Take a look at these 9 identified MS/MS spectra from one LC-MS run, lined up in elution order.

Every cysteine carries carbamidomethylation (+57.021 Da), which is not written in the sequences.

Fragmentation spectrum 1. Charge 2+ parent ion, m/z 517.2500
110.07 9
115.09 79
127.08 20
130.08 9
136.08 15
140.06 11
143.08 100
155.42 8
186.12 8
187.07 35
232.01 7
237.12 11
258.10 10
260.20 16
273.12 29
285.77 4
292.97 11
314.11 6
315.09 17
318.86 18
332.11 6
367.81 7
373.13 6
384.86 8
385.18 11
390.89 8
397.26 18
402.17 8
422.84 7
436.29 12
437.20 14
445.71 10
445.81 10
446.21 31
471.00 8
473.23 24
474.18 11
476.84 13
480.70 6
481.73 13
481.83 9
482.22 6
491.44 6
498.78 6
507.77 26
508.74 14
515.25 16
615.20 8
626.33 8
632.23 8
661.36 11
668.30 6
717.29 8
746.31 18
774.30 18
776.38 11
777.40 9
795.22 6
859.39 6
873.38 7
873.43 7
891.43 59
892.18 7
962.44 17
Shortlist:
1) AADDTYHLK - 99%
From protein: Succinate dehydrogenase (sdhB, I3R8D6)
Protein positions: 50-58
Species: Haloferax mediterranei
Order not fixed by the main ion series: L8-K9
Annotated peaks: b(2) (143.08); a(2) (115.09); y(7) (891.43); int. AD (187.07); y(7) 2+ (446.21); y(8)-NH3 2+ (473.23); a(7) (746.31); b(7) (774.30); y(3) (397.26); y(8) (962.44); y(2) (260.20); y(7)-H2O 2+ (437.20); precursor-NH3 2+ (508.74); y(8) 2+ (481.73); b(5) (474.18); y(5) (661.36); y(6) (776.38); b(3) (258.10); Imm-H (110.07); int. TYH (402.17); y(7)-H2O (873.43); int. DDT (332.11); b(4) (373.13)

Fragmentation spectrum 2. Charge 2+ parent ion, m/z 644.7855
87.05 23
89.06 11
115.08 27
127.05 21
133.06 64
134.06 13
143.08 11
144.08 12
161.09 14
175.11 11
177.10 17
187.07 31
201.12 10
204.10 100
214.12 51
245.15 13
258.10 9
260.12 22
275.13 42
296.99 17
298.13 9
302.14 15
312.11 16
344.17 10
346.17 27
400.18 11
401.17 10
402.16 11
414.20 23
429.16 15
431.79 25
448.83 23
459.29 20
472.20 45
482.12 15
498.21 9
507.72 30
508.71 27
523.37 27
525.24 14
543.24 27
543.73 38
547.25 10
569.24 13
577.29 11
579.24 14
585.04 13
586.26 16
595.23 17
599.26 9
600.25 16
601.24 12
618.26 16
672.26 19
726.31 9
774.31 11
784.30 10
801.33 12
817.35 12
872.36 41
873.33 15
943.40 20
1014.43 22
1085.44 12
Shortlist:
1) AAAEEAEAEAAAAN - 99%
From protein: A-type ATP synthase subunit D (atpD, I3R1D4)
Protein positions: 215-228
Species: Haloferax mediterranei
Order not fixed by the main ion series: E7-E9
Annotated peaks: y(2) (204.10); y(1) (133.06); b(3) (214.12); b(5) (472.20); y(3) (275.13); b(9) (872.36); y(2)-NH3 (187.07); y(4) (346.17); b(6) (543.24); a(2) (115.08); Imm-N (87.05); b(11) (1014.43); b(10) (943.40); y(7)-NH3 (600.25); y(9) (817.35); b(2) (143.08); y(5)-NH3 (400.18); y(3)-NH3 (258.10)

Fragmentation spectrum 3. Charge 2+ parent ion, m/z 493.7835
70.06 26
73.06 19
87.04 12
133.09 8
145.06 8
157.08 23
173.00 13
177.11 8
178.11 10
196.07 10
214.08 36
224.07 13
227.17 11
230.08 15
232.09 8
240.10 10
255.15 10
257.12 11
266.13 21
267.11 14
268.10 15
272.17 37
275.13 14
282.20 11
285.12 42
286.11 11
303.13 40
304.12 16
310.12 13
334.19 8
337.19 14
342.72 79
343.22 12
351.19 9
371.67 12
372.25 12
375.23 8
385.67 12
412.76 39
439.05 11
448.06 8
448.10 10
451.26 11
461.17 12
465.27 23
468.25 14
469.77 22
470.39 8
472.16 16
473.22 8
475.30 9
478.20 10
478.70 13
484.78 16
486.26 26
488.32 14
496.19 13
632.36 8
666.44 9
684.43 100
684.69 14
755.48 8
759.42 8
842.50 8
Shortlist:
1) GSSAPVLTVR - 99%
From protein: Stress response protein (usp, I3R3W1)
Protein positions: 132-141
Species: Haloferax mediterranei
Order not fixed by the main ion series: P5-V6, T8-R10
Annotated peaks: y(6) (684.43); y(6) 2+ (342.72); b(4)-H2O (285.12); b(4) (303.13); y(8)-H2O 2+ (412.76); b(3)-H2O (214.08); Imm-P (70.06); y(9) 2+ (465.27); precursor-H2O 2+ (484.78); y(4) (488.32); y(6)-H2O (666.44); b(3) (232.09); y(3) (375.23); y(8) (842.50); y(7) (755.48); b(2) (145.06)

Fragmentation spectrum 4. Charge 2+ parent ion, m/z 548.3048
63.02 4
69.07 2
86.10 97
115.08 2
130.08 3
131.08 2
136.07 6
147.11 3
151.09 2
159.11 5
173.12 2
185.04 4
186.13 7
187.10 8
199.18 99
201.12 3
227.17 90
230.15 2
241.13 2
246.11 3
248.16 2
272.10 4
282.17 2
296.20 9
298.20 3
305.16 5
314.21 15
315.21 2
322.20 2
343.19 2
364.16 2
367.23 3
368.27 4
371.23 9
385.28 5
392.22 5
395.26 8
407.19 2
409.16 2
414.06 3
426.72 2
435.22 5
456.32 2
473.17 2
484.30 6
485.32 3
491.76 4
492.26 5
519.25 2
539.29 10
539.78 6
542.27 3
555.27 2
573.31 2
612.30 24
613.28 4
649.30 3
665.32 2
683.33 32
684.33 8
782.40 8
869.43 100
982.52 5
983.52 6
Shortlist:
1) IISVAGYSGTK - 99%
From protein: Large ribosomal subunit protein uL14 (rpl14P, I3R7P9)
Protein positions: 31-41
Species: Haloferax mediterranei
Order not fixed by the main ion series: S8-T10
Annotated peaks: y(9) (869.43); a(2) (199.18); Imm-L/I (86.10); b(2) (227.17); y(7) (683.33); y(6) (612.30); b(3) (314.21); int. ISVA (371.23); b(3)-H2O (296.20); y(8) (782.40); b(4)-H2O (395.26); y(10) isotope (983.52); Imm-Y (136.07); y(10) (982.52); y(9) 2+ (435.22); y(4) (392.22); y(10) 2+ (491.76); y(1)-NH3 (130.08); y(1) (147.11); y(7)-H2O (665.32); y(2)-H2O (230.15); y(5) (555.27)

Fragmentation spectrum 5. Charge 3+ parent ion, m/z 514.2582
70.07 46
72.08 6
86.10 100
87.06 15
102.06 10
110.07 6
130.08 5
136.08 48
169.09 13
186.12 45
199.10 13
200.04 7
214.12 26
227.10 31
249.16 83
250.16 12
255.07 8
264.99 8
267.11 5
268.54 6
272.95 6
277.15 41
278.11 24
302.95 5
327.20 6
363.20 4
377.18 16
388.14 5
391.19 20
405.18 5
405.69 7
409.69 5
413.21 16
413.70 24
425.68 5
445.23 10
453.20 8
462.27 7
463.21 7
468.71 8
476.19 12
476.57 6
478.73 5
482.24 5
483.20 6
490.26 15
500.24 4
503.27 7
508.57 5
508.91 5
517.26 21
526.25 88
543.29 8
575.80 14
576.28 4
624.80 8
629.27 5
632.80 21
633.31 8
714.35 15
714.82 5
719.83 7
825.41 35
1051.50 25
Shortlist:
1) LYNVPEPVEHTDK - 99%
From protein: NADH dehydrogenase, subunit L (Ubiquinone) (nuoL, I3R392)
Protein positions: 573-585
Species: Haloferax mediterranei
Order not fixed by the main ion series: P5-E6, P7-V8, H10-K13
Annotated peaks: Imm-L/I (86.10); y(9) 2+ (526.25); a(2) (249.16); Imm-Y (136.08); Imm-P (70.07); b(2) (277.15); y(7) (825.41); y(9) (1051.50); int. YN (278.11); y(9)-H2O 2+ (517.26); y(11) 2+ (632.80); b(3) (391.19); y(7) 2+ (413.21); int. YNV (377.18); Imm-N (87.06); b(4) (490.26); y(12) 2+ (714.35); y(10) 2+ (575.80); Imm-E (102.06); y(8)-H2O 2+ (468.71); Imm-V (72.08); y(1)-NH3 (130.08); y(4)-H2O (482.24); y(5) (629.27); a(3) (363.20); y(4) (500.24)

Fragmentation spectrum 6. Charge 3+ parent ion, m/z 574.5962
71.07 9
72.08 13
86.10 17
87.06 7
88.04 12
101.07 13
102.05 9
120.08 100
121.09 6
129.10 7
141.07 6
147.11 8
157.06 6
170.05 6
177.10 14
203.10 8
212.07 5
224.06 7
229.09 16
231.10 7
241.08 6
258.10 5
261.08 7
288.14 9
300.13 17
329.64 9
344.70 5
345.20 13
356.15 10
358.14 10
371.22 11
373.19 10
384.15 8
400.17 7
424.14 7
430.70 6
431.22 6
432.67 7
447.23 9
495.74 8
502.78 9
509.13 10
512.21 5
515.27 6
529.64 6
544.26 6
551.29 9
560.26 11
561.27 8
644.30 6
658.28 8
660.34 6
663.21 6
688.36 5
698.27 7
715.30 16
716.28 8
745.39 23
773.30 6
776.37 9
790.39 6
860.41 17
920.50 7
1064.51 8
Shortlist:
1) NNATEQGFDGPAMEIK - 99%
From protein: Large ribosomal subunit protein uL22 (rpl22P, I3R7Q4)
Protein positions: 98-113
Species: Haloferax mediterranei
Order not fixed by the main ion series: T4-Q6, P11-I15
Annotated peaks: Imm-F (120.08); y(7) (745.39); b(3) (300.13); Imm-L/I (86.10); y(8) (860.41); b(2) (229.09); b(7) (715.30); Imm-Q (101.07); Imm-D (88.04); y(3)-H2O (371.22); y(10) (1064.51); b(4)-NH3 (384.15); int. TE-CO (203.10); y(1) (147.11); b(6) (658.28); y(9)-NH3 2+ (495.74); int. TE (231.10); b(7)-NH3 (698.27); a(1) (87.06); Imm-F isotope (121.09); y(8) 2+ (430.70); b(2)-NH3 (212.07); y(6) (688.36); b(5)-H2O (512.21)

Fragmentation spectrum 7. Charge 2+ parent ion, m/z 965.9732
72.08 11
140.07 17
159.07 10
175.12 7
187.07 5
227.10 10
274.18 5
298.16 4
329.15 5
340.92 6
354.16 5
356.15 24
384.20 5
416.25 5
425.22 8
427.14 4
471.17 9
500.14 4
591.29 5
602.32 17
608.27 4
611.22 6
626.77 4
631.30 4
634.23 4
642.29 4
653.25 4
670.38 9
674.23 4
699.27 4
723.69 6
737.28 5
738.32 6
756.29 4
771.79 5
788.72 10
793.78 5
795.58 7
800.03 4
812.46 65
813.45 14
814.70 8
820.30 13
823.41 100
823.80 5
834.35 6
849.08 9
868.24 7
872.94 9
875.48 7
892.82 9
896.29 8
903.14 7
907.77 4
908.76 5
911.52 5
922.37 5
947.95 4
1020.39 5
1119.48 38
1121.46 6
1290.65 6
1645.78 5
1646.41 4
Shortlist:
1) GEVPEEDYTVPIGEAAVR - 90%
From protein: 2-oxoisovalerate dehydrogenase (pdhB1, I3R8Q7)
Protein positions: 184-201
Species: Haloferax mediterranei
Order not fixed by the main ion series: G1-E2, P4-E6, Y8-T9, P11-I12, G13-E14
Annotated peaks: y(15) 2+ (823.41); y(8) (812.46); b(10) (1119.48); y(6) (602.32); Imm-V (72.08); a(2) (159.07); int. PE (227.10); y(16) 2+ (872.94); int. PEED (471.17); y(1) (175.12); y(12) (1290.65); b(9) (1020.39); y(4) (416.25); y(2) (274.18); int. GEAA (329.15); y(9) (911.52); y(15) (1645.78); b(2) (187.07); int. PEEDY (634.23); b(7) (756.29)

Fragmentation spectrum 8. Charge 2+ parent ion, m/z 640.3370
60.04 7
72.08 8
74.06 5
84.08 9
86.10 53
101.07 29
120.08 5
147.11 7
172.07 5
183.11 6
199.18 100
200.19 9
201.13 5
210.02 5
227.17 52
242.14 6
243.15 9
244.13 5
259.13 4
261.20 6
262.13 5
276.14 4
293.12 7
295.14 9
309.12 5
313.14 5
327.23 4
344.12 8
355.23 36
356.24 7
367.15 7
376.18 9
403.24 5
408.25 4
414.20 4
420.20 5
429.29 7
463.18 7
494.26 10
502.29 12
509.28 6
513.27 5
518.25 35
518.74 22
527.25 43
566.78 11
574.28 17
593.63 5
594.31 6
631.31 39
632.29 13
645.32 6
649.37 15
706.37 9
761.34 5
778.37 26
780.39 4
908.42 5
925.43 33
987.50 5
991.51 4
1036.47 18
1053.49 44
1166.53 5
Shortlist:
1) IIQFFGPTNDK - 99%
From protein: 1,2-phenylacetyl-CoA epoxidase subunit A (paaA, I3RB89)
Protein positions: 190-200
Species: Haloferax mediterranei
Order not fixed by the main ion series: P7-T8
Annotated peaks: a(2) (199.18); Imm-L/I (86.10); b(2) (227.17); y(9) (1053.49); y(9) 2+ (527.25); y(6) (631.31); b(3) (355.23); y(9)-H2O 2+ (518.25); y(8) (925.43); Imm-Q (101.07); y(7) (778.37); y(9)-NH3 2+ (518.74); y(9)-NH3 (1036.47); y(5) (574.28); b(5) (649.37); b(4) (502.29); int. FF (295.14); y(3) (376.18); y(1) (147.11); Imm-F (120.08); y(2) (262.13); y(2)-H2O (244.13); y(7)-NH3 (761.34); Imm-T (74.06); y(8)-NH3 (908.42); a(3) (327.23)

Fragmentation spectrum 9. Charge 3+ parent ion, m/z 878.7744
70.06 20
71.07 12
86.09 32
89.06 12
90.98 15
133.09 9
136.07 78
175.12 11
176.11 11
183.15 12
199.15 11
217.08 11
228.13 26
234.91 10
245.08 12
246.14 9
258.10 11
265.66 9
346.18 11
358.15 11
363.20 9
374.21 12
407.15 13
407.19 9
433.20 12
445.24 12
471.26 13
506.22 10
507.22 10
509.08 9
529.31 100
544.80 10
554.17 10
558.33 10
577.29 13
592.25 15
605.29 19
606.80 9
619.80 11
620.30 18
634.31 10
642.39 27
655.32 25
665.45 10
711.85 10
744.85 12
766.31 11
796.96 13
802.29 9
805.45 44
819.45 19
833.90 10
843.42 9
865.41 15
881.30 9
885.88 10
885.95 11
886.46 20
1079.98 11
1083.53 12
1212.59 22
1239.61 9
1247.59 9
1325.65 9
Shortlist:
1) VAGYDVPYPLYALEDYYLPSVAR - 90%
From protein: 2-oxoisovalerate dehydrogenase (pdhB1, I3R8Q7)
Protein positions: 294-316
Species: Haloferax mediterranei
Order not fixed by the main ion series: V1-G3, Y4-D5, P7-Y8, P9-L13, D15-Y16, P19-R23
Annotated peaks: y(5) (529.31); Imm-Y (136.07); y(7) (805.45); Imm-L/I (86.09); y(6) (642.39); b(3) (228.13); y(10) (1212.59); Imm-P (70.06); b(6) (605.29); b(8) (865.41); int. PYPL (471.26); int. AGYD (407.15); int. YPL (374.21); y(9) (1083.53); int. PLYA (445.24); int. PLYAL (558.33); b(5) (506.22); y(10) 2+ (606.80)

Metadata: Origin (species): Haloferax mediterranei ATCC 33500. Conditions of this sample: strain: R-4 (ATCC 33500); material: membrane fraction (detergent micelles); genotype: wild type; treatment: anaerobic with 50 mM nitrate (denitrifying); time: 6 days anaerobic incubation; medium: 20% salt water with 0.5% yeast extract; extract: Triton X-100 solubilised membrane proteins; method: reversed-phase peptide LC, positive ESI QTOF, Auto MS/MS. Digestion of the proteins employed trypsin. Ions fragmented via CID.